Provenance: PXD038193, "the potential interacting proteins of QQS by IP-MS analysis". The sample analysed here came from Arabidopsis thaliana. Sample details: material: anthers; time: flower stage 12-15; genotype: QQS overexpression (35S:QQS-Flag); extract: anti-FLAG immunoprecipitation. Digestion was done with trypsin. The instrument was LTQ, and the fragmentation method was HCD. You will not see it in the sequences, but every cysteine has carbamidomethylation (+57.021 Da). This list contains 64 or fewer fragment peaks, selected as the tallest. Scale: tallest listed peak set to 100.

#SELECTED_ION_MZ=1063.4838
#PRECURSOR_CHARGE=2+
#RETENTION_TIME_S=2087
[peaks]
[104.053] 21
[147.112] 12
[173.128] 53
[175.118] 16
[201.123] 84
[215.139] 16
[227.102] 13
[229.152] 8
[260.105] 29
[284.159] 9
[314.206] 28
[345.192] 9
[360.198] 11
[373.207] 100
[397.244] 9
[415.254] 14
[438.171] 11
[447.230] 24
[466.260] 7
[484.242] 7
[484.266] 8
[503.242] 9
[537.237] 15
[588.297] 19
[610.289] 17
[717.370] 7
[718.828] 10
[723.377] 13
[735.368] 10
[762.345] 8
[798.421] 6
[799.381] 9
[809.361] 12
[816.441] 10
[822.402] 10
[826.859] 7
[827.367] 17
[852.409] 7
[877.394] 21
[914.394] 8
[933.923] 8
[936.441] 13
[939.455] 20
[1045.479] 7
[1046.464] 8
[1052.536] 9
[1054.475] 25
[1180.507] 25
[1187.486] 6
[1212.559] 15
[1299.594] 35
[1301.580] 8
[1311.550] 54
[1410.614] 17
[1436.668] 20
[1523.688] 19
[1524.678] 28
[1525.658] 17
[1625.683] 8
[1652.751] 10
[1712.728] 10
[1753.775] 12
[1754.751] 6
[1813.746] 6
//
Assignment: AGMITESHSCLSELYSGQR
Chance of being right: 0.99
Mods: only the fixed ones
Mass error: -1.8 ppm
Share of listed intensity explained: 36%
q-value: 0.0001
Observed mass: 2124.953 Da
Stretches of unproven order: A1-M3, G17-Q18
Marked peaks: 175.12 is y1; 360.20 is y3; 447.23 is y4; 610.29 is y5; 723.38 is y6; 852.41 is y7; 939.46 is y8; 1052.54 is y9; 1212.56 is y10; 1299.59 is y11; 1436.67 is y12; 718.83 is y12²⁺; 1523.69 is y13; 762.35 is y13²⁺; 1652.75 is y14; 826.86 is y14²⁺; 1753.78 is y15; 877.39 is y15²⁺; 933.92 is y16²⁺; 260.11 is b3; 827.37 is b8; 914.39 is b9; 809.36 is b8-H2O; 1054.48 is parent-H2O²⁺; 104.05 is Imm-M